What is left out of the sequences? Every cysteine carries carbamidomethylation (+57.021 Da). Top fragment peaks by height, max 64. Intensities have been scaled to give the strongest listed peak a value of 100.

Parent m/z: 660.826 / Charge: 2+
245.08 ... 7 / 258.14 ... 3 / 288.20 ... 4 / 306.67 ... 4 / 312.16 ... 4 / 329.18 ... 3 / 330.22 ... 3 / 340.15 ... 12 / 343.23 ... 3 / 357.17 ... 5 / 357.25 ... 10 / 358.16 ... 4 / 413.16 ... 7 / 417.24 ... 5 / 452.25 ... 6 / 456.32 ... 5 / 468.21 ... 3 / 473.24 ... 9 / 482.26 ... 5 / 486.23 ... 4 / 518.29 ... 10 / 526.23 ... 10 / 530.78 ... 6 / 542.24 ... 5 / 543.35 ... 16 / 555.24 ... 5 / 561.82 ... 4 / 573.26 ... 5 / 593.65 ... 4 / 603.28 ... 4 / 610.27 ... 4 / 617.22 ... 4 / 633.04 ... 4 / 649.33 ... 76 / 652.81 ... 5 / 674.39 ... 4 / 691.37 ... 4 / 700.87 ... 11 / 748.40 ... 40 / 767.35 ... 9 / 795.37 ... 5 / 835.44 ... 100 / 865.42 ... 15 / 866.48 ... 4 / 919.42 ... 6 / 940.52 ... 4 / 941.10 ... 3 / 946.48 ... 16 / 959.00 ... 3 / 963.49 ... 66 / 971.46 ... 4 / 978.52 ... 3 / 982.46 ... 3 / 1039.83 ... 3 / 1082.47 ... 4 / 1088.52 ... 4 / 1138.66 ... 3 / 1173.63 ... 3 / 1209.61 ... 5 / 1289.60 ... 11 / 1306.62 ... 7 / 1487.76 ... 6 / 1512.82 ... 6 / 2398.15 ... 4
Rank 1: EDIQSVMTEIR
ID confidence: 99%
Mods: none; Molecular formula: C54H93N15O21S; Share of listed intensity explained: 58%; Bond coverage: 8 of 10; Taxon: Homo sapiens; Neutral mass: 1319.637 Da; Residues whose order the peaks leave open: E1-D2, I10-R11
Ion assignments:
245.08 ... 7 (b2) / 258.14 ... 3 (unassigned) / 288.20 ... 4 (y2) / 306.67 ... 4 (unassigned) / 312.16 ... 4 (unassigned) / 329.18 ... 3 (int IQS) / 330.22 ... 3 (unassigned) / 340.15 ... 12 (b3-H2O) / 343.23 ... 3 (unassigned) / 357.17 ... 5 (unassigned) / 357.25 ... 10 (unassigned) / 358.16 ... 4 (b3) / 413.16 ... 7 (unassigned) / 417.24 ... 5 (y3) / 452.25 ... 6 (unassigned) / 456.32 ... 5 (unassigned) / 468.21 ... 3 (b4-H2O) / 473.24 ... 9 (y8-H2O++) / 482.26 ... 5 (unassigned) / 486.23 ... 4 (unassigned) / 518.29 ... 10 (y4) / 526.23 ... 10 (unassigned) / 530.78 ... 6 (unassigned) / 542.24 ... 5 (unassigned) / 543.35 ... 16 (unassigned) / 555.24 ... 5 (b5-H2O) / 561.82 ... 4 (unassigned) / 573.26 ... 5 (b5) / 593.65 ... 4 (unassigned) / 603.28 ... 4 (unassigned) / 610.27 ... 4 (unassigned) / 617.22 ... 4 (unassigned) / 633.04 ... 4 (unassigned) / 649.33 ... 76 (y5) / 652.81 ... 5 (unassigned) / 674.39 ... 4 (unassigned) / 691.37 ... 4 (unassigned) / 700.87 ... 11 (unassigned) / 748.40 ... 40 (y6) / 767.35 ... 9 (unassigned) / 795.37 ... 5 (unassigned) / 835.44 ... 100 (y7) / 865.42 ... 15 (unassigned) / 866.48 ... 4 (unassigned) / 919.42 ... 6 (unassigned) / 940.52 ... 4 (unassigned) / 941.10 ... 3 (unassigned) / 946.48 ... 16 (y8-NH3) / 959.00 ... 3 (unassigned) / 963.49 ... 66 (y8) / 971.46 ... 4 (unassigned) / 978.52 ... 3 (unassigned) / 982.46 ... 3 (unassigned) / 1039.83 ... 3 (unassigned) / 1082.47 ... 4 (unassigned) / 1088.52 ... 4 (unassigned) / 1138.66 ... 3 (unassigned) / 1173.63 ... 3 (unassigned) / 1209.61 ... 5 (unassigned) / 1289.60 ... 11 (unassigned) / 1306.62 ... 7 (unassigned) / 1487.76 ... 6 (unassigned) / 1512.82 ... 6 (unassigned) / 2398.15 ... 4 (unassigned)

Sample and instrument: Organism: Homo sapiens. The proteins underwent trypsin digestion. Instrument | timsTOF Pro. Note that fragments of known charge are reported as if singly charged.